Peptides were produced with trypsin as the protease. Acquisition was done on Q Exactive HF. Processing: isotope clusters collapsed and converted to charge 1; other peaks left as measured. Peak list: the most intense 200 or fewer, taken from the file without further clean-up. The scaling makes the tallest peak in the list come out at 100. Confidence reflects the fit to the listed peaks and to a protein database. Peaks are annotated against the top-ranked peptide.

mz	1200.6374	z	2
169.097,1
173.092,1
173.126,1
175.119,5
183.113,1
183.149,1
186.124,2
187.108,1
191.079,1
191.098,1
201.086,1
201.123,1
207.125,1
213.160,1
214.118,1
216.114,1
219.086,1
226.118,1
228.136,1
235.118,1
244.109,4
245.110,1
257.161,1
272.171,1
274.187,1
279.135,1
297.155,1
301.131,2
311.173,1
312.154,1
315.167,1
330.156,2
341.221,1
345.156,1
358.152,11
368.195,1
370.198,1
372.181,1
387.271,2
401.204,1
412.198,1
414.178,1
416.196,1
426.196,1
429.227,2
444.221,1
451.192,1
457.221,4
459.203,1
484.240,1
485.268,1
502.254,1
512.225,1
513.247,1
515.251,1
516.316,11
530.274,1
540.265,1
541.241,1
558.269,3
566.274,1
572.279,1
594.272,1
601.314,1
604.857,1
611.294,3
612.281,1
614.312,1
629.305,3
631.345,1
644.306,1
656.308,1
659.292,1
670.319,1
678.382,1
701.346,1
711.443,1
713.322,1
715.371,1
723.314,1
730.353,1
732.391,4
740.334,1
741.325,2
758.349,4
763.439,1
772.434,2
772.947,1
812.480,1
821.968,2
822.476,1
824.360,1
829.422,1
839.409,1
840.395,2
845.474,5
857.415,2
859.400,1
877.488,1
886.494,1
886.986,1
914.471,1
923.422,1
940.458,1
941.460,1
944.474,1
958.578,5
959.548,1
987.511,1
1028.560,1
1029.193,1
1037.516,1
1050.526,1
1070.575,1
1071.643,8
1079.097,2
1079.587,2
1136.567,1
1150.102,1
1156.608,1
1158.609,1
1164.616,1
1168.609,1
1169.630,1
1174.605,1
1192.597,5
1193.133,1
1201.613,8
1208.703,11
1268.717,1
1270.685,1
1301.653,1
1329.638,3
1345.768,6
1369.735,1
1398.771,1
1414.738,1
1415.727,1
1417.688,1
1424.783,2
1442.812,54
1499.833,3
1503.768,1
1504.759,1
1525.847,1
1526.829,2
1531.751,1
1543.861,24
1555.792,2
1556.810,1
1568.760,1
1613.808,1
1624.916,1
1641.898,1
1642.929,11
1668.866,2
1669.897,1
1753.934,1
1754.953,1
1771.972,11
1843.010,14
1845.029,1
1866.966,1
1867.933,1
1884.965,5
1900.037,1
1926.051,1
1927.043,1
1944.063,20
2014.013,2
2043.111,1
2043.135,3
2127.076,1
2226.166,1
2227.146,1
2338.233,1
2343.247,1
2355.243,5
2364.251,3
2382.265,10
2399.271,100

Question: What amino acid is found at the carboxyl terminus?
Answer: R (arginine).

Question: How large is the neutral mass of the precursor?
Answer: First m/z − 1.00728, then × 2: 2399.260 Da.

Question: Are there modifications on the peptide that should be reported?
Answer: No.

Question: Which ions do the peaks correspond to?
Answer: y1 175.119 | y2 274.187 | y3 387.271 | y4 516.316 | y5 631.345 | y6 732.391 | y7 845.474 | y9 1071.643 | y10 1208.703 | y10(2+) 604.857 | y11 1345.768 | y12 1442.812 | y13 1543.861 | y13(2+) 772.434 | y14 1642.929 | y14(2+) 821.968 | y15 1771.972 | y15(2+) 886.494 | y16 1843.010 | y17 1944.063 | y18 2043.135 | y19(2+) 1079.097 | y20 2343.247 | b2 244.109 | b3 358.152 | b4 457.221 | b5 558.269 | b6 629.305 | b7 758.349 | b8 857.415 | b12 1329.638 | b14 1555.792 | b17 1884.965 | b18 2014.013 | b19 2127.076 | b20 2226.166 | y2-NH3 257.161 | y5-NH3 614.312 | y6-NH3 715.371 | y13-H2O 1525.847 | y13-NH3 1526.829 | y14-H2O 1624.916 | y15-H2O(2+) 877.488 | y17-H2O 1926.051 | y19-NH3(2+) 1070.575 | b5-NH3 541.241 | b6-H2O 611.294 | b6-NH3 612.281 | b7-H2O 740.334 | b7-NH3 741.325 | b8-H2O 839.409 | b8-NH3 840.395 | b9-H2O 940.458 | b10-H2O 1037.516 | b17-H2O 1866.966 | b17-NH3 1867.933 | a2 216.114 | a3 330.156 | a4 429.227 | a5 530.274 | a6 601.314 | a7 730.353 | a8 829.422 | internal TA 173.092 | internal VT-H2O 183.113 | internal NV-CO 186.124 | internal AE 201.086 | internal VT 201.123 | internal PH-CO 207.125 | internal LV 213.160 | internal NV 214.118 | internal PH 235.118 | internal NVT-H2O 297.155 | internal WN 301.131 | internal NVT 315.167 | internal PHH 372.181 | internal VTAE 401.204 | b2 13C 245.110 | y14(2+) 13C 822.476 | y17-H2O 13C 1927.043

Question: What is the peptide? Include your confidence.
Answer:
1) GWNVTAEVTPHHLLLTDELVR	high

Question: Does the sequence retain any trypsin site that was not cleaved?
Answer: No missed sites.

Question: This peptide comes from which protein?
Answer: Dihydroorotase (pyrC, A0ABY3ZA97), residues 248 to 268.

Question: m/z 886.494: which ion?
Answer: The ion y15(2+) gives the peak at m/z 886.494; it corresponds to the last 15 residues (EVTPHHLLLTDELVR), charge 2+.